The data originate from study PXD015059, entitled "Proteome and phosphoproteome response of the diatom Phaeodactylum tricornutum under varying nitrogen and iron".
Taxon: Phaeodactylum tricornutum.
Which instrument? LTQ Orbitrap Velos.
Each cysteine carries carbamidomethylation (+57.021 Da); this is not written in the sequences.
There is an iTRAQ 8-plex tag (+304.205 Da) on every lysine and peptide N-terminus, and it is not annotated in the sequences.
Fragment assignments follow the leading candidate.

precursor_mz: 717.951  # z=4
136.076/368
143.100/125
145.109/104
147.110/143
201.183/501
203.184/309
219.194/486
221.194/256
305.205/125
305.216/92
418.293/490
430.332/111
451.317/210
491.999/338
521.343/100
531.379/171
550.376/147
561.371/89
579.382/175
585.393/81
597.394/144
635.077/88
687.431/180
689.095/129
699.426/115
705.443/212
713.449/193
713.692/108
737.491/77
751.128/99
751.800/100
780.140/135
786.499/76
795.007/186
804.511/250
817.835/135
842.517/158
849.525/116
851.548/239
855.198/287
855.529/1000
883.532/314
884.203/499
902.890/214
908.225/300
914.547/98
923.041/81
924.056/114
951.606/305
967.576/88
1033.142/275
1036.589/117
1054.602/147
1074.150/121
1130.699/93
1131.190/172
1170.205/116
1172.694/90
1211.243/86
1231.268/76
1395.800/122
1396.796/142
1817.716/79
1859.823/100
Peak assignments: y1+ +K (451.317), y4++ +GTK (521.343), y5++ +K (737.491), y5+++ (491.999), y6++ +D (795.007), y7++ +I (851.548), y9++ +SL (951.606), y10++ +Y (1033.142), y10+++ (689.095), y12+++ +SV (751.128), y13+++ +S (780.140), y14+++ +L (817.835), b1+ +I (418.293), b2+ +L (531.379), b4+ +SS (705.443), b5+ +V (804.511), b6+ +Y (967.576), b7+ +S (1054.602), b10+ +LID (1395.800), b11++ +K (914.547), y11-NH3++ (1074.150), b4-H2O+ (687.431), b5-H2O+ (786.499), b7-H2O+ (1036.589), precursor-H2O++++ (713.449), precursor-NH3++++ (713.692), imm(Y) (136.076), intact tag (305.216), b10+ isotope (1396.796)
Matches:
1. ILSSVYSLIDKGTKK, 99%
Mods: only the fixed ones; Monoisotopic mass: 2867.7771 Da; Explained intensity: 43%; Backbone bonds with an ion: 12 of 14